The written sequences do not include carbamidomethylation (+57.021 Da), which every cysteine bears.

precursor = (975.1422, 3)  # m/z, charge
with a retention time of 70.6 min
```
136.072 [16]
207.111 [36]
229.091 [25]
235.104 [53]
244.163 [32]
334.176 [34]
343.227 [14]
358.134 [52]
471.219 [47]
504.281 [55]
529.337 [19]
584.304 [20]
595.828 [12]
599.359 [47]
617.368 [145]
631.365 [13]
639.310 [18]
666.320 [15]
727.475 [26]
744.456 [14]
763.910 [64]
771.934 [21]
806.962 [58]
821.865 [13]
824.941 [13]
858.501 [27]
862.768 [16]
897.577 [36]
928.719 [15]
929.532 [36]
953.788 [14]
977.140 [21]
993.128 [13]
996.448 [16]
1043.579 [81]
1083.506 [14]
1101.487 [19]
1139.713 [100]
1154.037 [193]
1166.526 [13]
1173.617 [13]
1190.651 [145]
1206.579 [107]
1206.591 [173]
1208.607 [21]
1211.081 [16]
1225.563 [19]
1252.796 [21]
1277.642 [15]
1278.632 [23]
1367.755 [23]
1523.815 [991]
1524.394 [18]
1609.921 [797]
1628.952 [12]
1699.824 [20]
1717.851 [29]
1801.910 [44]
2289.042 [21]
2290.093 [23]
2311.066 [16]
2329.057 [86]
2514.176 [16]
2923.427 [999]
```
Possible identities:
1. FATIAIPLSDSGASNNSAPLCVAEFQDK - highly likely
Modifications: only the fixed ones
Chemical formula: C127H199N33O44S
Calculated mass: 2922.4069 Da
Precursor mass error: -0.7 ppm
Protein: Uncharacterized protein (CPM_1461, A0A1N5VQF3)
Protein's organism: Cuniculiplasma divulgatum
Measured neutral mass: 2922.405 Da
Stretches of unproven order: F1-A5, P7-G12, A13-S17, P19-L20, C21-A23, E24-K28
Fragment matches:
504.281 b5
599.359 b6-H2O
617.368 b6
639.310 y11²⁺
666.320 y5
996.448 y8
1154.037 y22²⁺
1173.617 b12
1206.579 y10
1277.642 y11
1699.824 b18-H2O
1717.851 b18
2289.042 y22-H2O
2923.427 precursor

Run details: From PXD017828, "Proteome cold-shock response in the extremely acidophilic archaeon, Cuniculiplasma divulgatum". Species: Cuniculiplasma divulgatum. Recorded for this sample: strain: S5 (JCM 30642T); material: cells; medium: modified DSMZ medium 88. Digestion: trypsin.